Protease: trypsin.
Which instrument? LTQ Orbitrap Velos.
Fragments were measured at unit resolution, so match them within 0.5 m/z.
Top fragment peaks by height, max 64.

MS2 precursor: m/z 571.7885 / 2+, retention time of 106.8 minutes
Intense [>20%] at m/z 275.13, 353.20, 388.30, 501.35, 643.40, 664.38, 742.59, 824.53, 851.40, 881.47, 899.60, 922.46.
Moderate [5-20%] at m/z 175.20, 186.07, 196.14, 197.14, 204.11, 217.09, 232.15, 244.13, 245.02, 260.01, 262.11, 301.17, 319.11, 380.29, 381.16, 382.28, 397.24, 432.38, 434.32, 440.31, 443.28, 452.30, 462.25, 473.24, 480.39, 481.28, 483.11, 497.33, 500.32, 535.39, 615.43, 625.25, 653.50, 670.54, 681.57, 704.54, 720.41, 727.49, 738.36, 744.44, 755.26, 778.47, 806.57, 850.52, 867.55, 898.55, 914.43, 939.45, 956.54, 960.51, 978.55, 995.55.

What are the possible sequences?
FNGC[+57.0215]YLLAGK, probability 99%

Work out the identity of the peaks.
{"y2+": 204.11, "y3+": 275.13, "y4+": 388.30, "y5+": 501.35, "y6+": 664.38, "y7+": 824.53, "y8+": 881.47, "y9+": 995.55, "b2+": 262.11, "b3+": 319.11, "b6+": 755.26, "b8+": 939.45, "b2-H2O+": 244.13, "b2-NH3+": 245.02, "b3-H2O+": 301.17, "b4-NH3+": 462.25, "b5-NH3+": 625.25, "b6-NH3+": 738.36, "b7-NH3+": 851.40, "b8-NH3+": 922.46}

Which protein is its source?
Fibrillarin, putative (LDBPK_190090, E9BE05), residues 70 to 79; the same sequence is also encoded elsewhere (other genes: 3).

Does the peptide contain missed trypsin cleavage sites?
No missed sites.